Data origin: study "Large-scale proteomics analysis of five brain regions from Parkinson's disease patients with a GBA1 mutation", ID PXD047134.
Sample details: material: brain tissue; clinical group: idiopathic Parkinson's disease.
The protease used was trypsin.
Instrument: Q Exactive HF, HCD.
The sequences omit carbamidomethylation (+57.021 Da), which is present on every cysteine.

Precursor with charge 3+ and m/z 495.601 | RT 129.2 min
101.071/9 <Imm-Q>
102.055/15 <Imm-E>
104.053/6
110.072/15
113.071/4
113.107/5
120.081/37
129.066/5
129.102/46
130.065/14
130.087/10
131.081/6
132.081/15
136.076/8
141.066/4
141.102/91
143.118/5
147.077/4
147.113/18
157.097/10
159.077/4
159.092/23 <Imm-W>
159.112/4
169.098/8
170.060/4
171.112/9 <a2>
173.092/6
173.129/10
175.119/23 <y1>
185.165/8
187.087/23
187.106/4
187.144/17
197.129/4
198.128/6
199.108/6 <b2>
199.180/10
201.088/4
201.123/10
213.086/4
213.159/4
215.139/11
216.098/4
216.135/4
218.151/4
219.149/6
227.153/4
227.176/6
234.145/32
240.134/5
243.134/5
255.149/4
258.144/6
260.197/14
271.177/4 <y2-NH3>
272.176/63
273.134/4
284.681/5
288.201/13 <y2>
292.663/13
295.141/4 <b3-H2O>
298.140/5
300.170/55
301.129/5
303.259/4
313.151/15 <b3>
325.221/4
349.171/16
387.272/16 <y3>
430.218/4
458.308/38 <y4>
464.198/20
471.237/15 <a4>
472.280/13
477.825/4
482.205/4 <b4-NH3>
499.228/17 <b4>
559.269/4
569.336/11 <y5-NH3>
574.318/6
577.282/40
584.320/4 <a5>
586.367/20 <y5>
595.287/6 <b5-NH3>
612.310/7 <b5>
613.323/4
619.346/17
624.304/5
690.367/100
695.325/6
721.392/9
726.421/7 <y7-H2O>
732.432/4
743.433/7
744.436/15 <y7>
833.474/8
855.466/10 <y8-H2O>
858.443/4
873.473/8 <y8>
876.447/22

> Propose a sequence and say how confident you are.
  PTNWIEGTQAVLR - high, 99%

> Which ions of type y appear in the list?
y1, y2, y3, y4, y5, y7 and y8.